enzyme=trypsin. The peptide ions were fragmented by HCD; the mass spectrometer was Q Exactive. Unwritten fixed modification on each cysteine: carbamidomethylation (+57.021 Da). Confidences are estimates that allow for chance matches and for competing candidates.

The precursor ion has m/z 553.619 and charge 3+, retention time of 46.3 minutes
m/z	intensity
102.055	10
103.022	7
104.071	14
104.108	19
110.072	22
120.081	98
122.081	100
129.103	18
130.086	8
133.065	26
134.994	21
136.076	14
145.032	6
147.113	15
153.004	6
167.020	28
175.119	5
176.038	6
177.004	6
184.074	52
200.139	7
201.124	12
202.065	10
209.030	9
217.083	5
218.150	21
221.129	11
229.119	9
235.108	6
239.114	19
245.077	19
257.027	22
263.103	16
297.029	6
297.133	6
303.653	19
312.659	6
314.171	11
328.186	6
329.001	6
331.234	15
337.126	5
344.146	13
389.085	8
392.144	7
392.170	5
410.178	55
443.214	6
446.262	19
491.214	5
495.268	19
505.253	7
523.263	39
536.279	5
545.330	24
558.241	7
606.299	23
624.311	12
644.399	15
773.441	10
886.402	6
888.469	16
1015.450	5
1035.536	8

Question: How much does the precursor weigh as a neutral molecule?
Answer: Neutral mass = 3 × (m/z − 1.00728) = 1657.835 Da.

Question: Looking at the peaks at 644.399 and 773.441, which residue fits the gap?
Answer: The residue matching the gap of 129.042 is glutamate (E), residue mass 129.043.

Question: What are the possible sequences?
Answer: HTGNITFDEVVDIAK
Confidence in the match: very strong

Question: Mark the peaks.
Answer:
mz,ion
102.055,immonium E
110.072,immonium H
120.081,immonium F
129.103,y1-H2O
130.086,y1-NH3
147.113,y1
200.139,y2-H2O
201.124,y2-NH3
217.083,int DE-CO
218.150,y2
229.119,int EV
235.108,int FD-CO
239.114,b2
245.077,int DE
263.103,int FD
303.653,b6-H2O^2
312.659,b6^2
314.171,int VVD
328.186,int EVV
331.234,y3
344.146,int DEV
392.144,int FDE
392.170,b4-H2O
410.178,b4
443.214,int DEVV
446.262,y4
491.214,int FDEV
495.268,a5
505.253,b5-H2O
523.263,b5
545.330,y5
606.299,b6-H2O
624.311,b6
644.399,y6
773.441,y7
886.402,b8
888.469,y8
1015.450,b9
1035.536,y9